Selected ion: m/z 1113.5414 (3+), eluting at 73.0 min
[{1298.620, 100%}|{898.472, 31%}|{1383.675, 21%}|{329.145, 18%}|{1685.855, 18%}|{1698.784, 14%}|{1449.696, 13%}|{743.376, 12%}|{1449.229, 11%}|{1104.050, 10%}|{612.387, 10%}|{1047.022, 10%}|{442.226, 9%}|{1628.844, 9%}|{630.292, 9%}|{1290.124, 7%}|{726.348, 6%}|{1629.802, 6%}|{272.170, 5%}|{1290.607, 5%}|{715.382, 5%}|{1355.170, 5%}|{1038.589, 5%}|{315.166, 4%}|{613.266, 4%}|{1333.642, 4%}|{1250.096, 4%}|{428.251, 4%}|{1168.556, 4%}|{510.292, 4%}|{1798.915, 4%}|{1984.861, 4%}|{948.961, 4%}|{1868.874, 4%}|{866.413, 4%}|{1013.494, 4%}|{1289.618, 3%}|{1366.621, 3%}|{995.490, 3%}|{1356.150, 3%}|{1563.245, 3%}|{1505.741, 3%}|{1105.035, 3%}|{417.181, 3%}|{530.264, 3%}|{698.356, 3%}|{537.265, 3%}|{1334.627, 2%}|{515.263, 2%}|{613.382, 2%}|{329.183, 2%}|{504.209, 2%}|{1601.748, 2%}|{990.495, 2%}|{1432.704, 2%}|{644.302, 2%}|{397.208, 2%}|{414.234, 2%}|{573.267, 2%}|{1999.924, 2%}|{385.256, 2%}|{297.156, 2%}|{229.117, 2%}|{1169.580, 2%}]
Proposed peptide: NVDLMGLPYENPVTGGSVYYRN(deam)GNDIINPR
Confidence: 0.98
Modifications: deamidation on N22
Precursor mass error: -0.4 ppm
Explained intensity: 67%
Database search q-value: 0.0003
Precursor neutral mass: 3337.602 Da
Order not fixed by the main ion series: N1-V2, P12-V13, T14-Y20, G23-D25, I26-N28, P29-R30
Peak identities: 272.170: y2+ | 612.387: y5+ | 898.472: y8+ | 1013.494: y9+ | 1169.580: y10+ | 948.961: y17++ | 1047.022: y19++ | 1104.050: y20++ | 1168.556: y21++ | 1250.096: y22++ | 1298.620: y23++ | 1355.170: y24++ | 1383.675: y25++ | 1505.741: y27++ | 1563.245: y28++ | 329.145: b3+ | 442.226: b4+ | 573.267: b5+ | 630.292: b6+ | 743.376: b7+ | 995.490: y9-H2O+ | 1289.618: y23-H2O++ | 1290.124: y23-NH3++ | 613.266: b6-NH3+ | 726.348: b7-NH3+ | 414.234: a4+ | 715.382: a7+ | 229.117: internal DL | 315.166: internal VTGG | 417.181: internal DLMG | 504.209: internal PYEN

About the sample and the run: The sample was taken from Maribacter sp. MAR_2009_72. Recorded for this sample: strain: MAR_2009_72 (DSM 29384); material: cells; medium: HaHa_100V with 0.3 g/L casamino acids; treatment: galactose; dose: 2 g/L; time: harvest at OD600 0.25. Digest: trypsin. Run on Q Exactive HF, fragmented with HCD.